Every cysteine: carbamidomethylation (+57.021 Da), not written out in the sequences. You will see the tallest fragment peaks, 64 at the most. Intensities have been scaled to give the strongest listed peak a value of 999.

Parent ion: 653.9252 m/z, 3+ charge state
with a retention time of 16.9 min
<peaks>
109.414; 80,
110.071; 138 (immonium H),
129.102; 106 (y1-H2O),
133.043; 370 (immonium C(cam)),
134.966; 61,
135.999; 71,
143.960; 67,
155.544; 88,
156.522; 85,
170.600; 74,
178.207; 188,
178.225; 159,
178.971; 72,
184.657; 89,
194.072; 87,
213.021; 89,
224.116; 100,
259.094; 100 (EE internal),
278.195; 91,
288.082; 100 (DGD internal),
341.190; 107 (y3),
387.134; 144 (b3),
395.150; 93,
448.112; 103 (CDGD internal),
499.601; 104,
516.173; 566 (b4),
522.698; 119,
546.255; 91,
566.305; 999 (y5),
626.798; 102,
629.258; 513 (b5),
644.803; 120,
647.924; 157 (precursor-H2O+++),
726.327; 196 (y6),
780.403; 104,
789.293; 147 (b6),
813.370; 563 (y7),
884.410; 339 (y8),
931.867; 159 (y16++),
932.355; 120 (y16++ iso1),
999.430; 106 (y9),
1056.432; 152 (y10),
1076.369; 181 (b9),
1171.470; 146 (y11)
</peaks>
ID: PCEELCDGDASCPQGHK (0.99)
Modified residues: only the fixed ones; Formula: C76H118N24O31S3; Calculated monoisotopic mass: 1958.7557 Da; Intensity explained: 72%; Cleavage: one end was not made by the enzyme; Stretches of unproven order: C2-E3, P13-Q14, G15-K17

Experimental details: Experimental condition: run type: standard; material: synthetic tryptic peptide pool. Instrument used: Orbitrap Fusion ETD. Fragmentation used: HCD. The sample consists of synthetic peptides.